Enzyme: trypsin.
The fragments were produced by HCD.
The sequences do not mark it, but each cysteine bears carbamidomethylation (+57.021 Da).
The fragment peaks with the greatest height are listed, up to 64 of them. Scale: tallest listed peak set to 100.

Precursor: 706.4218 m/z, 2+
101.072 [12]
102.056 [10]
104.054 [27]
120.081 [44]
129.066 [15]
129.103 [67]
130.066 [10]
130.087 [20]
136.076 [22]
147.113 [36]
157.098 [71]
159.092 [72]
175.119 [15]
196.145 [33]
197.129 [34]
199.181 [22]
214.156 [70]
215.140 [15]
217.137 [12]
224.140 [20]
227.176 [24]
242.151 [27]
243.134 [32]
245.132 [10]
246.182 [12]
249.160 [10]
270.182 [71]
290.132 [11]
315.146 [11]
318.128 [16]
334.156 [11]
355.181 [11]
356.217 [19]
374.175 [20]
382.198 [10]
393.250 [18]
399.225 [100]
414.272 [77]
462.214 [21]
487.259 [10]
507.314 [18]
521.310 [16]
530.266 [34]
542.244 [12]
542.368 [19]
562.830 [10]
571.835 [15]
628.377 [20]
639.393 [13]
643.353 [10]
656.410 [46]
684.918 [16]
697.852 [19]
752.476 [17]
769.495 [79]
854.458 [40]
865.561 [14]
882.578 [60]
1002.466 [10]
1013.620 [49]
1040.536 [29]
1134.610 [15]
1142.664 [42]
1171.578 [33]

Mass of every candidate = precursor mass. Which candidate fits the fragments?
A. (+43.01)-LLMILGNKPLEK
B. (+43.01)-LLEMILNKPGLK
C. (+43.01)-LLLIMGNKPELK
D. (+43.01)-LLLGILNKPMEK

It's B: (+43.01)-LLEMILNKPGLK. The b and y ion matches total 6 for A, 16 for B, 6 for C and 6 for D.

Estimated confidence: very strong, 99%
Peaks accounted for:
102.056  Imm-E
104.054  Imm-M
129.103  a1
130.087  y1-17
147.113  y1
157.098  b1
199.181  IL-28 internal
215.140  LE-28 internal
217.137  MI-28 internal
227.176  IL internal
243.134  LE internal
245.132  MI internal
270.182  b2
374.175  LEM internal
399.225  b3
414.272  y4
487.259  LEMI internal
507.314  y9^2
530.266  b4
542.368  y5
562.830  y10-18^2
571.835  y10^2
628.377  y11^2
643.353  b5
656.410  y6
769.495  y7
865.561  y8-17
882.578  y8
1013.620  y9
1142.664  y10